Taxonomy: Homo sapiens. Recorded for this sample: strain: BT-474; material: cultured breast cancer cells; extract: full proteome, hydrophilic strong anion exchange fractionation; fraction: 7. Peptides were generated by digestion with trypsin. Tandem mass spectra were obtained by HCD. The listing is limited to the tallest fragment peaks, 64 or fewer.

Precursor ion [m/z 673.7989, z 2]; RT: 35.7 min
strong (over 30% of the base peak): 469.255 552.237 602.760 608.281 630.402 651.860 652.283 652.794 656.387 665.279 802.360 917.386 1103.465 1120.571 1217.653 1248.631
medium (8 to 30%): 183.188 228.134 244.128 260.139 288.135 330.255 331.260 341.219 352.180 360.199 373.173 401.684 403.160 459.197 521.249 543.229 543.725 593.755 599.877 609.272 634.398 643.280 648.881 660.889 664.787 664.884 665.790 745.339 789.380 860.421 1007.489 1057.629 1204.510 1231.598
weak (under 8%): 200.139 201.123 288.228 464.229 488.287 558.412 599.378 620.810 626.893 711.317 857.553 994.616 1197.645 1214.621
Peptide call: (carb)-VTWDGHSGSMAR
How sure: 0.99
Modifications: carbamylation on the N-terminus | Formula: C55H83N19O19S | Precursor error: -0.1 ppm | Matched intensity: 45% | Protein's organism: Homo sapiens | Neutral mass: 1345.583 Da | Stretches of unproven order: S9-R12
Fragment annotation: 602.760 y11++, 917.386 y9, 802.360 y8, 608.281 y6, 552.237 y10++, 665.279 precursor-NH3++, 1103.465 y10, 521.249 y5, 745.339 y7, 459.197 y9++, 593.755 y11-H2O++, 244.128 b2, 401.684 y8++, 543.725 y10-NH3++, 403.160 int(TWD), 1204.510 y11, 373.173 y7++, 288.135 int(TW), 260.139 int(TW-CO), 664.787 precursor-H2O++, 543.229 y10-H2O++, 464.229 y4